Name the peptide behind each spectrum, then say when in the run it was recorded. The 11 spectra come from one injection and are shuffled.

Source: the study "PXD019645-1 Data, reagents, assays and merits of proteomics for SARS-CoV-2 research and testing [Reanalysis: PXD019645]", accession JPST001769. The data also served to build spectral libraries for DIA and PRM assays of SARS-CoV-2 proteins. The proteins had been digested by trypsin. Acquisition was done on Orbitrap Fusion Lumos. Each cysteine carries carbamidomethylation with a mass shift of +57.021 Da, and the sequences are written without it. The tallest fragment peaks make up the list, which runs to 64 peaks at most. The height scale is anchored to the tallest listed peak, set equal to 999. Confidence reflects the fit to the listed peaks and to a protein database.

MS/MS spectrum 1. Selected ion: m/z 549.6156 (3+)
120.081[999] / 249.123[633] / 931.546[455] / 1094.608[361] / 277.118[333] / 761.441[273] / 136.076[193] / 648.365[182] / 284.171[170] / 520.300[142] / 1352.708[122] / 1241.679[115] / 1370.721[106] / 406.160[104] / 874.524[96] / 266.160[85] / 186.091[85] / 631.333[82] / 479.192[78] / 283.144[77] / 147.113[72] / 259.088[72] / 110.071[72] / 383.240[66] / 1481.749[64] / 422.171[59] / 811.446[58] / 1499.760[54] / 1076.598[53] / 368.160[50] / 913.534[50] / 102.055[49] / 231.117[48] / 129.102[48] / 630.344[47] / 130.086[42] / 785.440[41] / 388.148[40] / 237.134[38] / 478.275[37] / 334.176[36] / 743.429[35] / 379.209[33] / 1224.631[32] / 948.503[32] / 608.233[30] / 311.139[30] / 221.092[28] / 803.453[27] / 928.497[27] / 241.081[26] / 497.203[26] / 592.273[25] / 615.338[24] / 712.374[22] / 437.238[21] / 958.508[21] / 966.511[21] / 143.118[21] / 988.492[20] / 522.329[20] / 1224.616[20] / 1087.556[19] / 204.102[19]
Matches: {"FEEFYGLLQHVHK": "very strong"}
Fragment matches:
m/z 147.113: y1
m/z 284.171: y2
m/z 383.240: y3
m/z 520.300: y4
m/z 761.441: y6
m/z 874.524: y7
m/z 931.546: y8
m/z 1094.608: y9
m/z 1241.679: y10
m/z 1370.721: y11
m/z 1499.760: y12
m/z 277.118: b2
m/z 406.160: b3
m/z 129.102: y1-H2O
m/z 130.086: y1-NH3
m/z 266.160: y2-H2O
m/z 631.333: y5-NH3
m/z 1352.708: y11-H2O
m/z 1481.749: y12-H2O
m/z 388.148: b3-H2O
m/z 249.123: a2
m/z 221.092: int YG
m/z 237.134: int HV
m/z 283.144: int FY-CO
m/z 311.139: int FY
m/z 334.176: int YGL
m/z 368.160: int FYG
m/z 379.209: int LQH
m/z 478.275: int LQHV
m/z 497.203: int EFYG
m/z 102.055: imm E
m/z 110.071: imm H
m/z 120.081: imm F
m/z 136.076: imm Y
Retention time: 10.6 min

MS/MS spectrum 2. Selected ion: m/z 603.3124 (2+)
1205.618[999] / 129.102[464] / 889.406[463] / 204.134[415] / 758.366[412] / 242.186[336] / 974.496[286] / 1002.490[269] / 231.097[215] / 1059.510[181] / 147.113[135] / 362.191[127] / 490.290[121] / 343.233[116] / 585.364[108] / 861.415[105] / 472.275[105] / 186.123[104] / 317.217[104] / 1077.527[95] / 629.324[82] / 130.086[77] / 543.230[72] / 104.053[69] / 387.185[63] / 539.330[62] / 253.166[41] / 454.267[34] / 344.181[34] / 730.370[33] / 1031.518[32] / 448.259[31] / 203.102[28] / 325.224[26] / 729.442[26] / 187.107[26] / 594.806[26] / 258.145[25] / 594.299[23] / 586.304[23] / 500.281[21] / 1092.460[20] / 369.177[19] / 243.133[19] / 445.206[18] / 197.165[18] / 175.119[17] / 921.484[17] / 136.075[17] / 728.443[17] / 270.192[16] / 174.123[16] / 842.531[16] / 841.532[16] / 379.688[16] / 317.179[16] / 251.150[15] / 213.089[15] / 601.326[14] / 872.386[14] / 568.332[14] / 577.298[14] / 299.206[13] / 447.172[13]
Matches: {"LRETEEMLGK": "very strong"}
Fragment matches:
m/z 147.113: y1
m/z 204.134: y2
m/z 317.217: y3
m/z 448.259: y4
m/z 577.298: y5
m/z 270.192: b2
m/z 500.281: b4
m/z 629.324: b5
m/z 758.366: b6
m/z 379.688: b6++
m/z 889.406: b7
m/z 445.206: b7++
m/z 1002.490: b8
m/z 1059.510: b9
m/z 129.102: y1-H2O
m/z 130.086: y1-NH3
m/z 186.123: y2-H2O
m/z 187.107: y2-NH3
m/z 299.206: y3-H2O
m/z 253.166: b2-NH3
m/z 872.386: b7-NH3
m/z 601.326: a5
m/z 730.370: a6
m/z 861.415: a7
m/z 974.496: a8
m/z 1031.518: a9
m/z 1205.618: p
m/z 104.053: imm M
Retention time: 5.5 min

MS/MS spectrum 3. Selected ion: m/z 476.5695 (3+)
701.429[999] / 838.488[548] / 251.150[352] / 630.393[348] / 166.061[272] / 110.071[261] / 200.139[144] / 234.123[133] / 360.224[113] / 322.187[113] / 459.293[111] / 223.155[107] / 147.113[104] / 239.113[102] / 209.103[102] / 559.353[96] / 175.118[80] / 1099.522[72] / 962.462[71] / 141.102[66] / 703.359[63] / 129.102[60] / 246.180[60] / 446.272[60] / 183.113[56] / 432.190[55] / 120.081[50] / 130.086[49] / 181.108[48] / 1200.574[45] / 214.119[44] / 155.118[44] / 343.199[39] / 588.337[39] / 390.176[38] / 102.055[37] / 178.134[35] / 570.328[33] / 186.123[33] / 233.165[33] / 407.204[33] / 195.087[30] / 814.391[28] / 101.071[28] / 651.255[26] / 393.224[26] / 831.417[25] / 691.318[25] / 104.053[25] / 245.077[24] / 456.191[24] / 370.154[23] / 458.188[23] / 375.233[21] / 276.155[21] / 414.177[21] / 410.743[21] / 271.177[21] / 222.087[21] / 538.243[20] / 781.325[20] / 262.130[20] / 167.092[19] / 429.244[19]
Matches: {"NLTHMQDEVNVK": "very strong"}
Fragment matches:
m/z 147.113: y1
m/z 246.180: y2
m/z 360.224: y3
m/z 459.293: y4
m/z 588.337: y5
m/z 703.359: y6
m/z 831.417: y7
m/z 962.462: y8
m/z 1099.522: y9
m/z 1200.574: y10
m/z 129.102: y1-H2O
m/z 130.086: y1-NH3
m/z 343.199: y3-NH3
m/z 570.328: y5-H2O
m/z 814.391: y7-NH3
m/z 407.204: y7-H2O++
m/z 200.139: a2
m/z 370.154: int THM
m/z 458.188: int DEVN
m/z 101.071: imm Q
m/z 102.055: imm E
m/z 104.053: imm M
m/z 110.071: imm H
Apparently also in the isolation window: IHAALASLR (2+), giving y1 175.118, b2 251.150, b3 322.187, y3 375.233, b4 393.224, y4 446.272, y5 559.353, y6 630.393, y7 701.429, y8 838.488
Retention time: 6.1 min

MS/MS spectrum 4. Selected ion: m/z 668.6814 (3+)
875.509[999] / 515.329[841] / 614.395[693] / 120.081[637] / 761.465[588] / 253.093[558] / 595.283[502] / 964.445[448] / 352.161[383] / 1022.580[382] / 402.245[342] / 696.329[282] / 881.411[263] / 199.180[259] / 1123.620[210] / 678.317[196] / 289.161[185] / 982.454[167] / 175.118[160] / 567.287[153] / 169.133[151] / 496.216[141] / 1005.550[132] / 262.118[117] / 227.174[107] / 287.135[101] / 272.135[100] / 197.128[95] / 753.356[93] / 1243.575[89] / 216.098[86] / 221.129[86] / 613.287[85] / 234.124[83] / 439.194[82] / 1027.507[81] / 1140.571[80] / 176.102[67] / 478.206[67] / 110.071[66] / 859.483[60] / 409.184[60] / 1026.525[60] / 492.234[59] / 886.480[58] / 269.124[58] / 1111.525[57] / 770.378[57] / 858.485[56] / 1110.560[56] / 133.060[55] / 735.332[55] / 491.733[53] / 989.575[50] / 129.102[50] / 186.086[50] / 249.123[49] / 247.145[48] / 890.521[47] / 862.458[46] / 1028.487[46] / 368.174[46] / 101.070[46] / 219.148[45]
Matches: {"DHVSGVTGQTFNFVLINR": "very strong"}
Fragment matches:
m/z 175.118: y1
m/z 289.161: y2
m/z 402.245: y3
m/z 515.329: y4
m/z 614.395: y5
m/z 761.465: y6
m/z 875.509: y7
m/z 1022.580: y8
m/z 1123.620: y9
m/z 253.093: b2
m/z 352.161: b3
m/z 439.194: b4
m/z 496.216: b5
m/z 595.283: b6
m/z 696.329: b7
m/z 753.356: b8
m/z 881.411: b9
m/z 982.454: b10
m/z 491.733: b10++
m/z 1243.575: b12
m/z 272.135: y2-NH3
m/z 858.485: y7-NH3
m/z 1005.550: y8-NH3
m/z 478.206: b5-H2O
m/z 678.317: b7-H2O
m/z 368.174: b8-H2O++
m/z 964.445: b10-H2O
m/z 1111.525: b11-H2O
m/z 613.287: b12-H2O++
m/z 567.287: a6
m/z 186.086: int GQ
m/z 199.180: int LI-CO
m/z 219.148: int FV-CO
m/z 221.129: int TF-CO
m/z 227.174: int LI
m/z 234.124: int FN-CO
m/z 247.145: int FV
m/z 249.123: int TF
m/z 262.118: int FN
m/z 269.124: int TGQ-H2O
m/z 287.135: int TGQ
m/z 409.184: int FNF
m/z 101.070: imm Q
m/z 110.071: imm H
m/z 120.081: imm F
m/z 492.234: b10++ M+1
m/z 859.483: y7-NH3 M+1
Retention time: 13.0 min

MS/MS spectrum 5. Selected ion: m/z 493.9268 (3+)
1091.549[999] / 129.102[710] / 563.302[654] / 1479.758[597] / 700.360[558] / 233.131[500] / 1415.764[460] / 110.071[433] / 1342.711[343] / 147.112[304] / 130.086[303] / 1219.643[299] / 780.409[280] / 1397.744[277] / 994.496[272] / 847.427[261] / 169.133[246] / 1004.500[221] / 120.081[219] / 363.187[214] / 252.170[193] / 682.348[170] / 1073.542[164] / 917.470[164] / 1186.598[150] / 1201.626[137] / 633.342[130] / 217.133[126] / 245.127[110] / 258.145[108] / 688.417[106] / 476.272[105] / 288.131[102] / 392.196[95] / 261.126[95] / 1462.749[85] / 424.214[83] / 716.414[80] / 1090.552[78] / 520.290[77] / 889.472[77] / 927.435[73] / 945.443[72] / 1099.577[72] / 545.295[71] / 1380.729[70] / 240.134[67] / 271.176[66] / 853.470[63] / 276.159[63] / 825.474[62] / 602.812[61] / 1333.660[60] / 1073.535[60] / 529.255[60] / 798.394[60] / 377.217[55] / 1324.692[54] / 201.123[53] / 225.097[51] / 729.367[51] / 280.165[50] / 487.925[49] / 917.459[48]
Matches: {"M[Oxidation]IKPFFHSLSEK": "very strong"}
Fragment matches:
m/z 147.112: y1
m/z 363.187: y3
m/z 476.272: y4
m/z 563.302: y5
m/z 700.360: y6
m/z 847.427: y7
m/z 424.214: y7++
m/z 994.496: y8
m/z 1091.549: y9
m/z 1219.643: y10
m/z 261.126: b2
m/z 633.342: b5
m/z 780.409: b6
m/z 917.470: b7
m/z 1004.500: b8
m/z 602.812: b10++
m/z 1333.660: b11
m/z 129.102: y1-H2O
m/z 130.086: y1-NH3
m/z 258.145: y2-H2O
m/z 545.295: y5-H2O
m/z 682.348: y6-H2O
m/z 1073.542: y9-H2O
m/z 1201.626: y10-H2O
m/z 716.414: b6-CH4SO
m/z 853.470: b7-CH4SO
m/z 1099.577: b9-H2O
m/z 1186.598: b10-H2O
m/z 233.131: a2
m/z 889.472: a7
m/z 487.925: p-H2O+++
m/z 1479.758: p
m/z 201.123: int SL
m/z 217.133: int PF-CO
m/z 225.097: int HS
m/z 245.127: int PF
m/z 392.196: int PFF
m/z 520.290: int KPFF
m/z 529.255: int PFFH
m/z 729.367: int PFFHSL
m/z 110.071: imm H
m/z 120.081: imm F
Retention time: 6.9 min

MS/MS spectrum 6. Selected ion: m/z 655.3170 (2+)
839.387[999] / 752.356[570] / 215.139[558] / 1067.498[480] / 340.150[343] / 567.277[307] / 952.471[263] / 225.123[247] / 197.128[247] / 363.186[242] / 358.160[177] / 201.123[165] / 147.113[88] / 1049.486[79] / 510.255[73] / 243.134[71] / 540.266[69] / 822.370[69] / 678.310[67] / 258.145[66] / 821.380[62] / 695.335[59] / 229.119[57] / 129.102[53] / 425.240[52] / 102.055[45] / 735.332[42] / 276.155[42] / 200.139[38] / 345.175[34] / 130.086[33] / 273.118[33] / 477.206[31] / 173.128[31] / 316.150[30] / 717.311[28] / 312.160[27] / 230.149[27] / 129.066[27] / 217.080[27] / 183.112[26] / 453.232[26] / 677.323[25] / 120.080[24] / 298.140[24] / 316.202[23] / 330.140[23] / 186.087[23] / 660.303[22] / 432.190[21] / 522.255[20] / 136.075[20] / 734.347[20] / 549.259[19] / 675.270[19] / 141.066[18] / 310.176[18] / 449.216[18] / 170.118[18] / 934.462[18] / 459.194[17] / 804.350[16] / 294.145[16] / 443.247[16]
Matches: {"ELDLSGQGFSEK": "very strong"}
Fragment matches:
m/z 147.113: y1
m/z 276.155: y2
m/z 363.186: y3
m/z 510.255: y4
m/z 567.277: y5
m/z 695.335: y6
m/z 752.356: y7
m/z 839.387: y8
m/z 952.471: y9
m/z 1067.498: y10
m/z 243.134: b2
m/z 358.160: b3
m/z 129.102: y1-H2O
m/z 130.086: y1-NH3
m/z 258.145: y2-H2O
m/z 345.175: y3-H2O
m/z 677.323: y6-H2O
m/z 678.310: y6-NH3
m/z 734.347: y7-H2O
m/z 735.332: y7-NH3
m/z 821.380: y8-H2O
m/z 934.462: y9-H2O
m/z 1049.486: y10-H2O
m/z 225.123: b2-H2O
m/z 340.150: b3-H2O
m/z 453.232: b4-H2O
m/z 540.266: b5-H2O
m/z 102.055: a1
m/z 215.139: a2
m/z 173.128: int LS-CO
m/z 183.112: int LS-H2O
m/z 186.087: int GQ
m/z 201.123: int LS
m/z 217.080: int SE
m/z 229.119: int LD
m/z 273.118: int SGQ
m/z 298.140: int DLS-H2O
m/z 316.150: int DLS
m/z 330.140: int SGQG
m/z 120.080: imm F
Retention time: 9.5 min

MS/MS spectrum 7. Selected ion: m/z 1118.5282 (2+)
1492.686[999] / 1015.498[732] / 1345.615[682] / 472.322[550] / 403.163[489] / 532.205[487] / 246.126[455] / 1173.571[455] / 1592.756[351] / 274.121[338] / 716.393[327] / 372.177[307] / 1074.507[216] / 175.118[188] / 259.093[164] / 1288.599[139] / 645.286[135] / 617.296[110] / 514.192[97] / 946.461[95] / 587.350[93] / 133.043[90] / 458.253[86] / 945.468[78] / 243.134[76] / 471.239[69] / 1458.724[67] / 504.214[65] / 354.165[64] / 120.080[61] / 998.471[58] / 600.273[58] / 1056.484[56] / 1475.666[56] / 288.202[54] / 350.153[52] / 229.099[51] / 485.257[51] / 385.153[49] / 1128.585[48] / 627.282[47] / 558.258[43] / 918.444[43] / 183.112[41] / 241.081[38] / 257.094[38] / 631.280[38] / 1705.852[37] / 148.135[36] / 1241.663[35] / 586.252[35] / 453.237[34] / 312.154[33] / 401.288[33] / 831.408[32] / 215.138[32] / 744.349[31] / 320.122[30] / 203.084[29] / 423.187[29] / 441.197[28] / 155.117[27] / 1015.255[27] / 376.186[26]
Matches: {"CLEELVFGDVENDEDALLR": "very strong"}
Fragment matches:
m/z 175.118: y1
m/z 288.202: y2
m/z 401.288: y3
m/z 472.322: y4
m/z 587.350: y5
m/z 716.393: y6
m/z 831.408: y7
m/z 945.468: y8
m/z 1074.507: y9
m/z 1173.571: y10
m/z 1288.599: y11
m/z 1345.615: y12
m/z 1492.686: y13
m/z 274.121: b2
m/z 403.163: b3
m/z 532.205: b4
m/z 645.286: b5
m/z 744.349: b6
m/z 1056.484: y9-H2O
m/z 1475.666: y13-NH3
m/z 385.153: b3-H2O
m/z 514.192: b4-H2O
m/z 627.282: b5-H2O
m/z 133.043: a1
m/z 246.126: a2
m/z 504.214: a4
m/z 617.296: a5
m/z 215.138: int LE-CO
m/z 241.081: int EE-H2O
m/z 243.134: int LE
m/z 259.093: int EE
m/z 320.122: int FGD
m/z 354.165: int LEE-H2O
m/z 372.177: int LEE
m/z 485.257: int LEEL
m/z 120.080: imm F
Retention time: 16.5 min

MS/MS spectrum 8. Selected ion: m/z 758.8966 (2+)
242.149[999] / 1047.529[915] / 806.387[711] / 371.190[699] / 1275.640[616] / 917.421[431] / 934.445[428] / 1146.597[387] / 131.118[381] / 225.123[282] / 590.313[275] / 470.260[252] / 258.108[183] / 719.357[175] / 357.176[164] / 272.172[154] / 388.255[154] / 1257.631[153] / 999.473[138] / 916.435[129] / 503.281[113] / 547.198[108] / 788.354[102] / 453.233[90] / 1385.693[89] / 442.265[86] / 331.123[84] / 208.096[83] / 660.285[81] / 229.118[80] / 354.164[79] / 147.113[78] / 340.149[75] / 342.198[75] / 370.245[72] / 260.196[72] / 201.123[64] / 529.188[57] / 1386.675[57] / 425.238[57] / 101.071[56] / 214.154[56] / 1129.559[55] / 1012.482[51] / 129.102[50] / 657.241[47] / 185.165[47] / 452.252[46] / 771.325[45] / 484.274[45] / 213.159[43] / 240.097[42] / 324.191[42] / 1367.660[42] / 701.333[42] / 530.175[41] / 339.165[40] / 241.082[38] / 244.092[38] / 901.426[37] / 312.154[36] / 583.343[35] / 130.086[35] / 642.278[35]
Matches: {"LQEVLQSESDQLK": "very strong"}
Fragment matches:
m/z 147.113: y1
m/z 260.196: y2
m/z 388.255: y3
m/z 503.281: y4
m/z 590.313: y5
m/z 719.357: y6
m/z 806.387: y7
m/z 934.445: y8
m/z 1047.529: y9
m/z 1146.597: y10
m/z 1275.640: y11
m/z 242.149: b2
m/z 371.190: b3
m/z 470.260: b4
m/z 583.343: b5
m/z 129.102: y1-H2O
m/z 130.086: y1-NH3
m/z 370.245: y3-H2O
m/z 916.435: y8-H2O
m/z 917.421: y8-NH3
m/z 1257.631: y11-H2O
m/z 1385.693: y12-H2O
m/z 1386.675: y12-NH3
m/z 225.123: b2-NH3
m/z 354.164: b3-NH3
m/z 452.252: b4-H2O
m/z 453.233: b4-NH3
m/z 214.154: a2
m/z 442.265: a4
m/z 185.165: int VL-CO
m/z 201.123: int EV-CO
m/z 213.159: int VL
m/z 229.118: int EV
m/z 240.097: int QE-H2O
m/z 244.092: int DQ
m/z 258.108: int QE
m/z 331.123: int SDQ
m/z 339.165: int QEV-H2O
m/z 357.176: int QEV
m/z 101.071: imm Q
Retention time: 8.5 min

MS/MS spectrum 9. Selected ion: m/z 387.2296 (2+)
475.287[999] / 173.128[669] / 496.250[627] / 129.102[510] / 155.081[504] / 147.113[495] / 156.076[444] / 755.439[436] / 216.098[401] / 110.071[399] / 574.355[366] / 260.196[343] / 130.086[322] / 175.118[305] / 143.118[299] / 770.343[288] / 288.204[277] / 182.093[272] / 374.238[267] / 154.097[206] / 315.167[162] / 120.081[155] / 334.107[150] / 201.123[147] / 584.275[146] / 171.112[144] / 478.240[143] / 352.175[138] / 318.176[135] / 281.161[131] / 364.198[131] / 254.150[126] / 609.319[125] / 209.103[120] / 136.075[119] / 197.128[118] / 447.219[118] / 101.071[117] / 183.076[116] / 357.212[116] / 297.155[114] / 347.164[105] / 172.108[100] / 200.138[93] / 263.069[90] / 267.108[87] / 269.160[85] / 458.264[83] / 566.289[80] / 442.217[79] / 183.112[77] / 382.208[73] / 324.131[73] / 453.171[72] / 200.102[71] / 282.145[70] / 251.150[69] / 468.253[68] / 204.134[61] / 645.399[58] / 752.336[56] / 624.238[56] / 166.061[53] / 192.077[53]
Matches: {"QAVTNLK": "very strong"}
Fragment matches:
m/z 147.113: y1
m/z 260.196: y2
m/z 374.238: y3
m/z 475.287: y4
m/z 574.355: y5
m/z 200.102: b2
m/z 129.102: y1-H2O
m/z 130.086: y1-NH3
m/z 357.212: y3-NH3
m/z 458.264: y4-NH3
m/z 182.093: b2-H2O
m/z 183.076: b2-NH3
m/z 281.161: b3-H2O
m/z 282.145: b3-NH3
m/z 382.208: b4-H2O
m/z 496.250: b5-H2O
m/z 101.071: a1
m/z 172.108: a2
m/z 297.155: int VTN-H2O
m/z 315.167: int VTN
Retention time: 3.8 min

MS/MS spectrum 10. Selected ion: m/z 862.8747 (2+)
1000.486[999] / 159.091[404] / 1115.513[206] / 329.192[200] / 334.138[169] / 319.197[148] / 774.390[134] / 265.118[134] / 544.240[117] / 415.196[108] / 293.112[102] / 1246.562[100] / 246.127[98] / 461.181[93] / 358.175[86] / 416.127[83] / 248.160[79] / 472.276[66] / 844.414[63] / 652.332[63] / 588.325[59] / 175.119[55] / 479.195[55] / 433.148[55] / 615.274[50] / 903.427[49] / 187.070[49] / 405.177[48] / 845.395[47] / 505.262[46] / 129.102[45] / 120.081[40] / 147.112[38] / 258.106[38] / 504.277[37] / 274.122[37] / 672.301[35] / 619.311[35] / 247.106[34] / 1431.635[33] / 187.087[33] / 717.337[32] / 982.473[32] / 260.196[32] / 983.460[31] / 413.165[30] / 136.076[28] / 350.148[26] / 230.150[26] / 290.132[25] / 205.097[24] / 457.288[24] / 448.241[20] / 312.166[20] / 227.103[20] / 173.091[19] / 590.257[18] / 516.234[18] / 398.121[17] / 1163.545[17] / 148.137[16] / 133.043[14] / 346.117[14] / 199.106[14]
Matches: {"EYWMDPEGEMKPGR": "very strong"}
Fragment matches:
m/z 175.119: y1
m/z 329.192: y3
m/z 457.288: y4
m/z 588.325: y5
m/z 774.390: y7
m/z 903.427: y8
m/z 1000.486: y9
m/z 1115.513: y10
m/z 1246.562: y11
m/z 293.112: b2
m/z 479.195: b3
m/z 312.166: y3-NH3
m/z 982.473: y9-H2O
m/z 983.460: y9-NH3
m/z 615.274: y11-NH3++
m/z 461.181: b3-H2O
m/z 265.118: a2
m/z 187.070: int EG
m/z 199.106: int PE-CO
m/z 227.103: int PE
m/z 350.148: int YW
m/z 413.165: int PEGE
m/z 672.301: int PEGEMK
m/z 136.076: imm Y
m/z 159.091: imm W
Retention time: 9.5 min

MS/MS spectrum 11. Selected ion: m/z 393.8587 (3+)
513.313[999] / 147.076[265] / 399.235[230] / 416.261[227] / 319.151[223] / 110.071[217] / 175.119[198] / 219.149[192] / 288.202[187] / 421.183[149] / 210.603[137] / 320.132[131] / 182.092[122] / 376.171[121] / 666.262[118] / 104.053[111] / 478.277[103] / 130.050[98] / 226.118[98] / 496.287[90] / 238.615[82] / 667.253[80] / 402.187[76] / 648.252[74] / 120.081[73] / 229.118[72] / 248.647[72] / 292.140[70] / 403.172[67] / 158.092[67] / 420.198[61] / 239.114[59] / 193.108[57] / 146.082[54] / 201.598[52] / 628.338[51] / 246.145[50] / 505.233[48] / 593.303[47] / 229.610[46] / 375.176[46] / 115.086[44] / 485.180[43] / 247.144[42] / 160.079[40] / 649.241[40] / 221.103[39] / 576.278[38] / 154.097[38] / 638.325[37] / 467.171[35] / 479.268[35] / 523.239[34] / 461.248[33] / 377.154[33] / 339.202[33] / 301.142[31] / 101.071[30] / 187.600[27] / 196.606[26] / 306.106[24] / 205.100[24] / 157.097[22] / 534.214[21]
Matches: {"[Gln->pyro-Glu]-QAHTMDPQLR": "very strong"}
Fragment matches:
m/z 175.119: y1
m/z 288.202: y2
m/z 416.261: y3
m/z 513.313: y4
m/z 628.338: y5
m/z 320.132: b3
m/z 421.183: b4
m/z 667.253: b6
m/z 158.092: y1-NH3
m/z 399.235: y3-NH3
m/z 496.287: y4-NH3
m/z 248.647: y4-NH3++
m/z 403.172: b4-H2O
m/z 534.214: b5-H2O
m/z 649.241: b6-H2O
m/z 292.140: a3
m/z 221.103: int HT-H2O
m/z 226.118: int PQ
m/z 239.114: int HT
m/z 339.202: int PQL
m/z 485.180: int HTMD
m/z 101.071: imm Q
m/z 104.053: imm M
m/z 110.071: imm H
Retention time: 4.4 min